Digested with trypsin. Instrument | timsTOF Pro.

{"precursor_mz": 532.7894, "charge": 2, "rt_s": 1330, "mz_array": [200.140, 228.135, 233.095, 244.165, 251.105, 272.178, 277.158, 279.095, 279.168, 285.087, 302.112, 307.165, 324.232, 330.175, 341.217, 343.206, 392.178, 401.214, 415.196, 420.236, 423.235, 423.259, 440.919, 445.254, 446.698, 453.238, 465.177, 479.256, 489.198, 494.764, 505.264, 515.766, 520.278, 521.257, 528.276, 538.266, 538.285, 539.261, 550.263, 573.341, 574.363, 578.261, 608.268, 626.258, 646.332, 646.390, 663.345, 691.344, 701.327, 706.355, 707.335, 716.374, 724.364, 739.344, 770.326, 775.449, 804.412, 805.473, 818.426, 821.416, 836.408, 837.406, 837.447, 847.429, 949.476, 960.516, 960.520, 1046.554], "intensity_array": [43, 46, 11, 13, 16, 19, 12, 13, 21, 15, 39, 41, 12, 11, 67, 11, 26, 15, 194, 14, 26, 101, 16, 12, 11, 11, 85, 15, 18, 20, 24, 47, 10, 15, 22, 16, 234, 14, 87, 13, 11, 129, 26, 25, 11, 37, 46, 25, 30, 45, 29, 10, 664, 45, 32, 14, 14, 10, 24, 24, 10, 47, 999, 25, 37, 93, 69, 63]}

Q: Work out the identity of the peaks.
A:
423.259 y3
538.285 y4
724.364 y5
837.447 y6
228.135 b2
341.217 b3
520.278 y4-H2O
521.257 y4-NH3
706.355 y5-H2O
707.335 y5-NH3
200.140 a2
279.095 int. DY
302.112 int. WD
392.178 int. DYL
415.196 int. LWD
465.177 int. WDY
528.276 int. ILWD
578.261 int. LWDY

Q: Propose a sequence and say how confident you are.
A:
1. NILWDYLK (confidence 99%)

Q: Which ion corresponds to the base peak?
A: m/z 837.447, ion y6, the last 6 residues (LWDYLK), charge 1+.

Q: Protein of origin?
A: Succinate CoA transferase (Amuc_0206, B2UMA1), residues 454 to 461.